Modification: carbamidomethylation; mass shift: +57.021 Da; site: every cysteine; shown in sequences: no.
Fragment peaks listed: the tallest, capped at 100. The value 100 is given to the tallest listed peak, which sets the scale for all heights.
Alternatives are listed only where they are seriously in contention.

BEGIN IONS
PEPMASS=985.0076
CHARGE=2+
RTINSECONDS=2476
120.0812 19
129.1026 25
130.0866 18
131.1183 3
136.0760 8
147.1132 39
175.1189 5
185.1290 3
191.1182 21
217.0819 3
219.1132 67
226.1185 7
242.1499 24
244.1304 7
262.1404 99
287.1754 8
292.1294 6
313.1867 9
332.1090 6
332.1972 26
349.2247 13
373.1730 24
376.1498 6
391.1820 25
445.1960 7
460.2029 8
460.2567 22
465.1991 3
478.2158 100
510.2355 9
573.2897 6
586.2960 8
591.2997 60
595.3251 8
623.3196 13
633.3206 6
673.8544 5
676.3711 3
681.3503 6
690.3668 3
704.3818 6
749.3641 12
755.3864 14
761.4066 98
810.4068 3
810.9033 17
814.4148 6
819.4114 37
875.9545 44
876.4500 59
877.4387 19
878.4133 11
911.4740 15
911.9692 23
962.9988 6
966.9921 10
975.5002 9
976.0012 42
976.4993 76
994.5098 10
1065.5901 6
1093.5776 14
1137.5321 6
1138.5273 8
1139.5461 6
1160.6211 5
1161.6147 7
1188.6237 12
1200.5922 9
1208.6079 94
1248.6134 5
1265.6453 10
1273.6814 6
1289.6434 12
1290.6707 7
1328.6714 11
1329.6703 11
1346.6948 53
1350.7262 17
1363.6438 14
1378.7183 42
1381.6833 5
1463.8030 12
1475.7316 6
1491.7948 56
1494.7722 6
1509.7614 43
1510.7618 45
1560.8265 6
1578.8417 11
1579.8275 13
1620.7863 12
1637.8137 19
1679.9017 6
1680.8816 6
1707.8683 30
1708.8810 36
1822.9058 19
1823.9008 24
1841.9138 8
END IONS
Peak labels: y1+ at 147.1132, y2+ at 262.1404, y3+ at 391.1820, y4+ at 478.2158, y5+ at 591.2997, y6+ at 704.3818, y7+ at 761.4066, y9+ at 975.5002, y11+ at 1188.6237, y13+ at 1346.6948, y13++ at 673.8544, y14+ at 1509.7614, y14++ at 755.3864, y15+ at 1637.8137, y15++ at 819.4114, y16++ at 875.9545, y17++ at 911.4740, b2+ at 219.1132, b3+ at 332.1972, b4+ at 460.2567, b5+ at 623.3196, b9+ at 994.5098, b10+ at 1093.5776, b11+ at 1208.6079, b12+ at 1265.6453, b12++ at 633.3206, b13+ at 1378.7183, b14+ at 1491.7948, b15+ at 1578.8417, b16+ at 1707.8683, b17+ at 1822.9058, y1-H2O+ at 129.1026, y1-NH3+ at 130.0866, y2-H2O+ at 244.1304, y3-H2O+ at 373.1730, y4-H2O+ at 460.2029, y5-H2O+ at 573.2897, y11-NH3++ at 586.2960, y13-H2O+ at 1328.6714, y13-NH3+ at 1329.6703, y15-NH3+ at 1620.7863, y15-H2O++ at 810.4068, y15-NH3++ at 810.9033, b12-NH3+ at 1248.6134, b13-NH3++ at 681.3503, b15-H2O+ at 1560.8265, a2+ at 191.1182, a5+ at 595.3251, a10+ at 1065.5901, a13+ at 1350.7262, a14+ at 1463.8030, p-H2O++ at 976.0012, p-NH3++ at 976.4993, int. AI at 185.1290, int. SE at 217.0819, int. IQ at 242.1499, int. QY at 292.1294, int. AIQ at 313.1867, int. SED at 332.1090, int. LSED at 445.1960, F immonium at 120.0812, Y immonium at 136.0760, y16++ isotope at 876.4500, y17++ isotope at 911.9692, y14+ isotope at 1510.7618, b16+ isotope at 1708.8810, b17+ isotope at 1823.9008
Putative peptide: FAIQYGTGRVDGILSEDK (99%)
Mods: none | Molecular formula: C87H137N23O29 | Calculated monoisotopic mass: 1967.9953 Da | Precursor mass error: +2.7 ppm | Protein match: Napsin-A (NAPSA, O96009) | Position in protein: 137-154 | Neutral mass: 1968.001 Da

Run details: Sample: Homo sapiens. Digestion: trypsin. The fragmentation method was HCD.